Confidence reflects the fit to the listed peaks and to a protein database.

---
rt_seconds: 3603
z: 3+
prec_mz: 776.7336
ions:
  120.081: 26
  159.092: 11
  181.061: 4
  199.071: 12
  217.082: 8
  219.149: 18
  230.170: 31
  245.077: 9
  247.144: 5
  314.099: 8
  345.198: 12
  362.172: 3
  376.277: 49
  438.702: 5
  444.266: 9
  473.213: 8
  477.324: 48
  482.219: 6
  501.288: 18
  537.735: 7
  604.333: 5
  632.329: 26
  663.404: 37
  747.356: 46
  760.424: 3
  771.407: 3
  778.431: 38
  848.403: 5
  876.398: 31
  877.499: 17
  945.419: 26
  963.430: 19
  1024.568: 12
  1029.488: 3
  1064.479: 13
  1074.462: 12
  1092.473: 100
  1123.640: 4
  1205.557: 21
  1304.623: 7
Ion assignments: y1 +K[+229.1629] at 376.277, y2 +T at 477.324, y3 +W at 663.404, y4 +D at 778.431, y5 +V at 877.499, y6 +F at 1024.568, y7 +V at 1123.640, b1 +[+229.1629]-D at 345.198, b2 +V at 444.266, b3 +G at 501.288, b4 +M at 632.329, b5 +D at 747.356, b6 +E at 876.398, b7 +S at 963.430, b8 +E at 1092.473, b9 +I at 1205.557, b10 +V at 1304.623, y4-H2O at 760.424, b7-H2O at 945.419, b8-H2O at 1074.462, a4 at 604.333, a6 at 848.403, a8 at 1064.479, ES-H2O internal at 199.071, ES internal at 217.082, VF-CO internal at 219.149, DE internal at 245.077, VF internal at 247.144, FVD internal at 362.172, F immonium at 120.081, W immonium at 159.092, intact tag at 230.170
Leading candidate: [+229.1629]-DVGMDESEIVFVDWTK[+229.1629], 99%
Mods: a TMT 6/10/11-plex tag on the N-terminus and a TMT 6/10/11-plex tag on K16; Share of listed intensity explained: 94%; Species: Rattus norvegicus; Order not fixed by the main ion series: none

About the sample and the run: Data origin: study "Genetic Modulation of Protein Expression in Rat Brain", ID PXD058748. Sample from Rattus norvegicus. The sample: material: whole brain. The peptides come from proteins digested with trypsin. Data were collected with HCD fragmentation on Orbitrap Fusion.